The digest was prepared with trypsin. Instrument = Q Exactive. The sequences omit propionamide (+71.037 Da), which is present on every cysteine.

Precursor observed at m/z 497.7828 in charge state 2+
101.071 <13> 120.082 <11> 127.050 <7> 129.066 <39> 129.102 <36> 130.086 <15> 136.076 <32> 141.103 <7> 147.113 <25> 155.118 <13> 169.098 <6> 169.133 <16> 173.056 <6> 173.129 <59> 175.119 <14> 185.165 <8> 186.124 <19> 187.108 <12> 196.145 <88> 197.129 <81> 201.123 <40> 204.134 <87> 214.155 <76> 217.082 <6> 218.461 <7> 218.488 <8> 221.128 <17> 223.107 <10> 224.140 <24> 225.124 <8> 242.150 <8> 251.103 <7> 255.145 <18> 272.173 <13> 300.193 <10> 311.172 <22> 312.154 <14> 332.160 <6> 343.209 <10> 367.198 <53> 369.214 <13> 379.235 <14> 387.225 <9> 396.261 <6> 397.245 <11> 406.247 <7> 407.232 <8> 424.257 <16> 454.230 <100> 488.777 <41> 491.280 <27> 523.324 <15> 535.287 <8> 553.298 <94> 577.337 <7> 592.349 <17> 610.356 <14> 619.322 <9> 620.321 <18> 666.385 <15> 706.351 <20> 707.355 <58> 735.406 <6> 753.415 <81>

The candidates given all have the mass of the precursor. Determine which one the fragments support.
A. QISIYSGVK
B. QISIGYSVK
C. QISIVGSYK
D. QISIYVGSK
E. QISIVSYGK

E, which is QISIVSYGK.

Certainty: 99%
Assignments: y4 (454.230), y5 (553.298), y2 (204.134), y7 (753.415), a2 (214.155), internal IS-CO (173.129), y3 (367.198), prec-H2O++ (488.777), internal IS (201.123), y1-H2O (129.102), imm Y (136.076), y1 (147.113), b2-H2O (224.140), b3-H2O (311.172), y2-H2O (186.124), b4-H2O (424.257), y1-NH3 (130.086), y6 (666.385), b5-H2O (523.324), b3-NH3 (312.154), b6-H2O (610.356), a1 (101.071), y2-NH3 (187.108), internal SIV (300.193), internal SY-CO (223.107), internal SIVS (387.225), b2-NH3 (225.124), b2 (242.150), y5-H2O (535.287), internal SY (251.103), y7-H2O (735.406)